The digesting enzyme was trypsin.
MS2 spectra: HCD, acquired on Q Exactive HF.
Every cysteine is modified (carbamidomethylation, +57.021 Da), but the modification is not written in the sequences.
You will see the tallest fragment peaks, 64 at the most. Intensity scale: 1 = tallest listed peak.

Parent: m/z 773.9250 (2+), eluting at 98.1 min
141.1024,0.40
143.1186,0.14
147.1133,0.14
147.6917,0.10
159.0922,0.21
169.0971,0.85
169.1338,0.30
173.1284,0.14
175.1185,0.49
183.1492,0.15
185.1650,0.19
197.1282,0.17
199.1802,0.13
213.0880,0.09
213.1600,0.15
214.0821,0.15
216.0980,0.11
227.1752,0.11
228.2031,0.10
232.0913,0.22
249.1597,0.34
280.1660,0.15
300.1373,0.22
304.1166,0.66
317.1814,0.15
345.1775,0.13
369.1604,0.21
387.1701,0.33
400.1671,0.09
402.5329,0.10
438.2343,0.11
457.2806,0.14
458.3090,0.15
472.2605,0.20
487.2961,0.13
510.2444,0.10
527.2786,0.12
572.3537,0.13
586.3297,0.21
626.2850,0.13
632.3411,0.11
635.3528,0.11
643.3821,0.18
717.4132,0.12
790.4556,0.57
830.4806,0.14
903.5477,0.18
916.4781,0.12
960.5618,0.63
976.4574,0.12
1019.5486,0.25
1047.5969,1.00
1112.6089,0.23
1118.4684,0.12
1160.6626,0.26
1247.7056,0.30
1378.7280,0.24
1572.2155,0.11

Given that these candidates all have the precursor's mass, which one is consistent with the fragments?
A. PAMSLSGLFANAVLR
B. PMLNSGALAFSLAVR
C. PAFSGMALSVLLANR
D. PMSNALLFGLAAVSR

Choice A (PAMSLSGLFANAVLR). Totals of matched b and y ions: 14 for A, 2 for B, 3 for C and 1 for D.

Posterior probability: 0.99
Marked peaks:
| m/z | ion |
|---|---|
| 175.1185 | y1 |
| 458.3090 | y4 |
| 572.3537 | y5 |
| 643.3821 | y6 |
| 790.4556 | y7 |
| 903.5477 | y8 |
| 960.5618 | y9 |
| 1047.5969 | y10 |
| 1160.6626 | y11 |
| 1247.7056 | y12 |
| 1378.7280 | y13 |
| 169.0971 | b2 |
| 300.1373 | b3 |
| 387.1701 | b4 |
| 369.1604 | b4-H2O |
| 626.2850 | b7-H2O |
| 141.1024 | a2 |
| 185.1650 | int VL-CO |
| 213.1600 | int VL |
| 345.1775 | int SLSG |